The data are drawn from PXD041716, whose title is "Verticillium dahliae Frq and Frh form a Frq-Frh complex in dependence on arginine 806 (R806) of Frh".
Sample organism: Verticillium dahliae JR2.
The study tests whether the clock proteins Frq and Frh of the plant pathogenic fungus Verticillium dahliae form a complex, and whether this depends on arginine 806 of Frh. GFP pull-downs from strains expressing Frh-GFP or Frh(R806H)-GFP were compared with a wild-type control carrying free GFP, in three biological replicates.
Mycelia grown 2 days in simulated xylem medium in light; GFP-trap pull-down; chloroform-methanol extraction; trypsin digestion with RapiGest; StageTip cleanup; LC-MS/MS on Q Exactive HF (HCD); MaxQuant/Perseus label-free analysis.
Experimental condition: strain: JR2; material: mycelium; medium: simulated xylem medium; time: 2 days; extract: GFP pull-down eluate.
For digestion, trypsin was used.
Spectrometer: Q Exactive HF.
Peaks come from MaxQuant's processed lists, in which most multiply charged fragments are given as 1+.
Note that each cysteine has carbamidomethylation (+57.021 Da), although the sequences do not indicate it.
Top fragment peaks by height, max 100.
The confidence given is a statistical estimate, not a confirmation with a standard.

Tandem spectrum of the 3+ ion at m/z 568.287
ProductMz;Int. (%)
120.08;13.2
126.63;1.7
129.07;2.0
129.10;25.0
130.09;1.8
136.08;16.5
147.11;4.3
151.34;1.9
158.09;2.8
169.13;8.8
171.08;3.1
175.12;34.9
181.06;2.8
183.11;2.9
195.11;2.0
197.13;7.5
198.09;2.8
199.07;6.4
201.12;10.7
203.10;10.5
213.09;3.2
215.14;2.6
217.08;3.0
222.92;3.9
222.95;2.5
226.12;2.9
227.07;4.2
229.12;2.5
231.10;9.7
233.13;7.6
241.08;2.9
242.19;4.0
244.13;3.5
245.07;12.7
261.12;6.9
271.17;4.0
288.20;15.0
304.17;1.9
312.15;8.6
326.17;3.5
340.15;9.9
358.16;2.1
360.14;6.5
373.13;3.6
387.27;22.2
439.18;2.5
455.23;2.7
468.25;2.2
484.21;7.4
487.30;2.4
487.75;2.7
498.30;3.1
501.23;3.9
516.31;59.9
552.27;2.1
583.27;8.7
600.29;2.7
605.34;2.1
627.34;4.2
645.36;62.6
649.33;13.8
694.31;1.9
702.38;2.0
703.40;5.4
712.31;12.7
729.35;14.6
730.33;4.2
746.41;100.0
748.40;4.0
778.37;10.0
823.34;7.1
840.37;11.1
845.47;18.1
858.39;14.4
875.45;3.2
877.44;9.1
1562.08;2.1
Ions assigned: y6 (746.41); y5 (645.36); y4 (516.31); y1 (175.12); y3 (387.27); y7 (845.47); y2 (288.20); b7 (858.39); b2 (245.07); b6-H2O (712.31); b7-H2O (840.37); int VT (201.12); int TE-CO (203.10); b3-H2O (340.15); int TE (231.10); b5-H2O (583.27); int TEE (360.14); b2-H2O (227.07); y5-H2O (627.34); b6 (730.33); int IK (242.19); y2-NH3 (271.17); int KDEQ (501.23); int DEQ (373.13); int KD (244.13); int TE-H2O (213.09); y4-H2O (498.30); a2 (217.08); int VT-H2O (183.11); y1-NH3 (158.09); y10-H2O²⁺ (600.29); int DI (229.12); b4-H2O (468.25); b3 (358.16)
Hits:
- EDIKDEQVTEEVLR | 99%
Modified residues: none; Calculated mass: 1701.8421 Da; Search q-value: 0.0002; From protein: dihydroorotase (BJF96_g4470, A0A2J8CJX2); Location: 284-297; Precursor neutral mass: 1701.839 Da; Order taken from the database: E1-D2, K4-E6